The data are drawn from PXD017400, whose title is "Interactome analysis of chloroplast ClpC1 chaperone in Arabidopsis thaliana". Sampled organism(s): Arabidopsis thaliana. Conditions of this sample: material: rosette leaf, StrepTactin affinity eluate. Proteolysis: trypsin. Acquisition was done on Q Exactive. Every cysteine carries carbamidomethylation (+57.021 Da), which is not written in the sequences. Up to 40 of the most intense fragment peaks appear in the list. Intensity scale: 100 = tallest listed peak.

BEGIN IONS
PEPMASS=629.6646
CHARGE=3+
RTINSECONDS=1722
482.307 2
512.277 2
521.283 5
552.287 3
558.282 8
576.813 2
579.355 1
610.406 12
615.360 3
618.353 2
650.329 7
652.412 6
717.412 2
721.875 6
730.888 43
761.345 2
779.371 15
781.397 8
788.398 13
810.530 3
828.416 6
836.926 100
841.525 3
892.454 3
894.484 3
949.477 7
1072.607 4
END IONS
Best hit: TLPDQRNLGIEEQFAR
ID confidence: very strong, 99%
Molecular formula: C81H131N25O27; Calculated mass: 1885.9646 Da; Bonds covered: 8 of 15; Observed mass: 1885.972 Da; Order taken from the database: T1-L2, Q5-L8, Q13-R16
Matched peaks:
ion	m/z
y4	521.28
y5	650.33
y12-H2O++	721.88
y12++	730.89
y6	779.37
y13++	788.40
y14-NH3++	828.42
y14++	836.93
y7	892.45
y8	949.48